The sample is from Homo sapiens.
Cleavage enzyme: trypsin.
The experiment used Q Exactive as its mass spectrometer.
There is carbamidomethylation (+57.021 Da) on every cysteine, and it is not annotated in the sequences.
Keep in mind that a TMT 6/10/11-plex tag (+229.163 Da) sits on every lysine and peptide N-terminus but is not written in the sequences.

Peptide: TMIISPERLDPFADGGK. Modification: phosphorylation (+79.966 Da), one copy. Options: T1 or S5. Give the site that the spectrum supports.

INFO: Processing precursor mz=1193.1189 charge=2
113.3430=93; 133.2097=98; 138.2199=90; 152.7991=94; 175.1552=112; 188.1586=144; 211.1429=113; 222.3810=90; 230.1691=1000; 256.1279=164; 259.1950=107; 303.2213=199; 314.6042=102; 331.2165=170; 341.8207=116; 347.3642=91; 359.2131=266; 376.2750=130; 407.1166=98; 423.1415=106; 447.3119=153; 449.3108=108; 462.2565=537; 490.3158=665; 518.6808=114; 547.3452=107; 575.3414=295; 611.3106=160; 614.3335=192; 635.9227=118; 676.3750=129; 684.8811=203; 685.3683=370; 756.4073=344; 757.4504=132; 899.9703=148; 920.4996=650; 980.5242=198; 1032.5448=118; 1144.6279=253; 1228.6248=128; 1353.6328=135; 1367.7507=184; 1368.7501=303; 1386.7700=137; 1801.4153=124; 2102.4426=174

The assignment to S5 agrees with b1 at 331.2165, b2 at 462.2565 and b3 at 575.3414, while the assignment to T1 does not. Site = S5; peptide = TMIIS[Phospho]PERLDPFADGGK.

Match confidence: 99%
Peak identities: {"376.2750": "y1", "490.3158": "y3", "676.3750": "y5", "920.4996": "y7", "331.2165": "b1", "462.2565": "b2", "575.3414": "b3", "757.4504": "b5-98", "1367.7507": "b10-98", "303.2213": "a1", "547.3452": "a3", "611.3106": "int. PERLD", "230.1691": "tag ion", "1368.7501": "b10-98+i"}